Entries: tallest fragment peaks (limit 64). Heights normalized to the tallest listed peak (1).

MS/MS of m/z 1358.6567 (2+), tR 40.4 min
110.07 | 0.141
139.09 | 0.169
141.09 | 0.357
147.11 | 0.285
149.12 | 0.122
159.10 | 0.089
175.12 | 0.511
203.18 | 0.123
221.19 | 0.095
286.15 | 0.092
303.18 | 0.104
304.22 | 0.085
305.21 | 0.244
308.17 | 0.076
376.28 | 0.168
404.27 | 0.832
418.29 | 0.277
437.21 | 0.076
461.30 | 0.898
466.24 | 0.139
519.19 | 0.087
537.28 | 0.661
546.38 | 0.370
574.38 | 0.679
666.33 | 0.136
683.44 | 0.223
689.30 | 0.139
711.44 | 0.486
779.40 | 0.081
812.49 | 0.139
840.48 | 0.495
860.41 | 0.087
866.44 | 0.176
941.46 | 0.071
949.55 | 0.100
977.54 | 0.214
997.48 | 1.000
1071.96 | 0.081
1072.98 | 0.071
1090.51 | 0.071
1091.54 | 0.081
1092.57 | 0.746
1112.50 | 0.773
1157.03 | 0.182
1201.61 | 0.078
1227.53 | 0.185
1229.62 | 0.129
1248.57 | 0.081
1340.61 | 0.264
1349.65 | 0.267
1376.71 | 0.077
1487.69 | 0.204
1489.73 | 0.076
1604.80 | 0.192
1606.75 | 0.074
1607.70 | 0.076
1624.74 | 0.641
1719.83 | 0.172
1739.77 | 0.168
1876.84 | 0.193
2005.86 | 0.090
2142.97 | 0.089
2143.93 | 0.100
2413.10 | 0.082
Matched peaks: 175.12 (y1 +R), 303.18 (y2 +Q), 466.24 (y3 +Y), 537.28 (y4 +A), 666.33 (y5 +E), 779.40 (y6 +L), 866.44 (y7 +S), 997.48 (y8 +M), 1112.50 (y9 +D), 1227.53 (y10 +D), 1340.61 (y11 +L), 1487.69 (y12 +F), 1624.74 (y13 +H), 1739.77 (y14 +D), 1876.84 (y15 +H), 2005.86 (y16 +E), 2142.97 (y17 +H), 1071.96 (y17(2+)), 1157.03 (y19(2+) +GI), 404.27 (b1 +[iTRAQ8plex]-V), 461.30 (b2 +G), 574.38 (b3 +I), 711.44 (b4 +H), 840.48 (b5 +E), 977.54 (b6 +H), 1092.57 (b7 +D), 1229.62 (b8 +H), 1376.71 (b9 +F), 1604.80 (b11 +LD), 1719.83 (b12 +D), 860.41 (b12(2+)), 1090.51 (b16(2+)), 286.15 (y2-17), 1606.75 (y13-18), 1607.70 (y13-17), 376.28 (a1), 546.38 (a3), 812.49 (a5), 949.55 (a6), 1349.65 (parent-18(2+)), 308.17 (int(GIH)), 437.21 (int(GIHE)), 519.19 (int(HEHD)), 110.07 (Imm-H)
Call: [iTRAQ8plex]-VGIHEHDHFLDDMSLEAYQR
How sure: 99%
Alternatives: none close
Elemental formula: C112[13C]7H178N33[15N]O37S; Precursor error: -1.1 ppm; Intensity explained: 81%; Cleavages seen: 19 of 19; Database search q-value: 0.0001; Protein's organism: Penaeus vannamei; Precursor neutral mass: 2715.299 Da; Residues whose order the peaks leave open: none

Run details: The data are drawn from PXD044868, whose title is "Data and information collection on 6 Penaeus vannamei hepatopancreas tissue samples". The sample material stems from Penaeus vannamei. Conditions of this sample: material: hepatopancreas; treatment: white spot syndrome virus infection; time: 12 h post infection. Proteins were proteolysed with trypsin. The instrument in this experiment was Q Exactive HF.